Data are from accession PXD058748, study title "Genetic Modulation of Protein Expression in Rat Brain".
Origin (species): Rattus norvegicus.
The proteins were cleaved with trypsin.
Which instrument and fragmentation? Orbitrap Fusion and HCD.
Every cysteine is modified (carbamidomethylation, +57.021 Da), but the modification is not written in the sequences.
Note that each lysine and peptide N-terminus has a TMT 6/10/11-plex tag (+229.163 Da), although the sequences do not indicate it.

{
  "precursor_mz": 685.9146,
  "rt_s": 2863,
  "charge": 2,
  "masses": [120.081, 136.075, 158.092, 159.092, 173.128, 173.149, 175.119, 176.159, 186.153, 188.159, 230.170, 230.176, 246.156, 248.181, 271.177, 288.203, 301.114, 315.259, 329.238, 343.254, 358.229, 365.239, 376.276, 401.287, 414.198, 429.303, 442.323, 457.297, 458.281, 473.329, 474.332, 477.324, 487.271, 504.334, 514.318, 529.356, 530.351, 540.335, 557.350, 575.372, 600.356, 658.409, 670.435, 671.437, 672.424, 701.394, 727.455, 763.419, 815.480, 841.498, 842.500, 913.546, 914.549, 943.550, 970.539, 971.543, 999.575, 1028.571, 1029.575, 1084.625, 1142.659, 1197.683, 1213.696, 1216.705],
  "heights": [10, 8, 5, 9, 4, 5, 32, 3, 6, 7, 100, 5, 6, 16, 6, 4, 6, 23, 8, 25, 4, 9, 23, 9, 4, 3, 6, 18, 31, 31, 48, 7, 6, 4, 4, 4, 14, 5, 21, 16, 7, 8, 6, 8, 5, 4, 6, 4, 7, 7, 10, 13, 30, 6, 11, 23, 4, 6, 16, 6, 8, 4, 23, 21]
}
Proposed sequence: IDVIGNEILR
Estimated confidence: near certain
Monoisotopic mass: 1369.8132 Da
Error: +1.1 ppm
Share of listed intensity explained: 40%
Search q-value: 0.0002
Species: Rattus norvegicus
Neutral mass: 1369.815 Da
Residues the ladder does not order: none
Annotation: 175.119 (y1 +R) | 288.203 (y2 +L) | 401.287 (y3 +I) | 701.394 (y6 +GNE) | 913.546 (y8 +VI) | 1028.571 (y9 +D) | 343.254 (b1 +I) | 458.281 (b2 +D) | 557.350 (b3 +V) | 670.435 (b4 +I) | 727.455 (b5 +G) | 841.498 (b6 +N) | 970.539 (b7 +E) | 158.092 (y1-NH3) | 271.177 (y2-NH3) | 315.259 (a1) | 529.356 (a3) | 301.114 (internal GNE) | 414.198 (internal IGNE) | 230.170 (tag ion)